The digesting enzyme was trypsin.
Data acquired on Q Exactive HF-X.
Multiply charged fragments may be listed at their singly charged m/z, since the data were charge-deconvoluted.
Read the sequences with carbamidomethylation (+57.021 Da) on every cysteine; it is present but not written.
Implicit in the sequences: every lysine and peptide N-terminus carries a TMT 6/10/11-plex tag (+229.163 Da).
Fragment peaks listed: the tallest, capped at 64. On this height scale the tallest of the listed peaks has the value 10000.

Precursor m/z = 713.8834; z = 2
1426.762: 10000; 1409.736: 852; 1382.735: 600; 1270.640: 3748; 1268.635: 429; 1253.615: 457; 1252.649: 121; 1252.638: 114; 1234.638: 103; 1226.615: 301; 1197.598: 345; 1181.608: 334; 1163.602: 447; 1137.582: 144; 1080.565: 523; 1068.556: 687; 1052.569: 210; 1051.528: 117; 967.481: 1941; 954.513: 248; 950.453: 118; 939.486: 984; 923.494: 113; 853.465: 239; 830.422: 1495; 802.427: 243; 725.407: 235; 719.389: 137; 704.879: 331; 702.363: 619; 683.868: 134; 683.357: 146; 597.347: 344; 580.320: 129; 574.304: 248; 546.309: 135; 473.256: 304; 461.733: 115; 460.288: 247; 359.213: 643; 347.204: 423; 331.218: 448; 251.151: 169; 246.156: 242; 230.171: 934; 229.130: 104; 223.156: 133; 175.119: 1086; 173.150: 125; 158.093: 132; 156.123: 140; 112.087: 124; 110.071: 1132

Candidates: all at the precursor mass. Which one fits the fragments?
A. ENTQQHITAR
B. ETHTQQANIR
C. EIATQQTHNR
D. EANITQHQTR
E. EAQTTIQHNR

A, ENTQQHITAR.

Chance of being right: 99%
Assignments: 110.071 imm. H, 112.087 imm. R-NH3, 158.093 y1-NH3, 175.119 y1, 229.130 y2-NH3, 230.171 whole tag, 246.156 y2, 331.218 a1, 347.204 y3, 359.213 b1, 460.288 y4, 473.256 b2, 546.309 a3, 574.304 b3, 580.320 y5-NH3, 597.347 y5, 702.363 b4, 704.879 precursor-H2O²⁺, 725.407 y6, 802.427 a5, 830.422 b5, 853.465 y7, 939.486 a6, 950.453 b6-NH3, 954.513 y8, 967.481 b6, 1051.528 y9-NH3, 1052.569 a7, 1068.556 y9, 1080.565 b7, 1163.602 b8-H2O, 1181.608 b8, 1234.638 b9-H2O, 1252.649 b9, 1426.762 precursor